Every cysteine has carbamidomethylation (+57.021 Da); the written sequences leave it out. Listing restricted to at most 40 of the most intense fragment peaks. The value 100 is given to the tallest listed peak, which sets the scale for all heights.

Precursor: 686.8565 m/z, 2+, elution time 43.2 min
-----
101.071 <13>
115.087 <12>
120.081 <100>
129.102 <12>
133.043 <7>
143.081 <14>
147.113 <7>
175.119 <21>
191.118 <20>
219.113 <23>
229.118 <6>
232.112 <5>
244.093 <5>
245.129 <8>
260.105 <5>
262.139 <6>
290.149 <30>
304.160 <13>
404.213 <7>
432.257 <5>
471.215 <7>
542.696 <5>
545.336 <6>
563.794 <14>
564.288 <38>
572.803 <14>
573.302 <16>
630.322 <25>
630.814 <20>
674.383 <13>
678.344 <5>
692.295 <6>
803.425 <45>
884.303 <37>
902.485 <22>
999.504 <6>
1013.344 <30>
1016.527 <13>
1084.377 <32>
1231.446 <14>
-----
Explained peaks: y1 +R at 175.119, y2 +E at 304.160, y3 +K at 432.257, y4 +L at 545.336, y5 +E at 674.383, y6 +E at 803.425, y7 +V at 902.485, y8 +N at 1016.527, y9++ +Q at 572.803, y10++ +D at 630.322, b2 +ID at 229.118, b4 +QN at 471.215, y8-NH3 at 999.504, y9-H2O++ at 563.794, y9-NH3++ at 564.288, p-NH3++ at 678.344, Imm-Q at 101.071, y9++ isotope at 573.302
Proposed peptide: IDQNVEELKER
Probability correct: 0.99
Elemental formula: C57H97N17O22
Calculated monoisotopic mass: 1371.6994 Da
Precursor error: -0.7 ppm
Intensity explained: 41%
Bond coverage: 10 of 10
Protein: Apolipoprotein A-IV (EGK_06926, G7NC44)
Protein positions: 190-200
Neutral mass: 1371.698 Da

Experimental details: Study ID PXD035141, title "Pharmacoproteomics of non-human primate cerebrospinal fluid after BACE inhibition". Sample source (organism): Macaca mulatta. Sample conditions: material: cerebrospinal fluid. Digestion enzyme: trypsin. Instrument used: Q Exactive. Fragmentation used: HCD.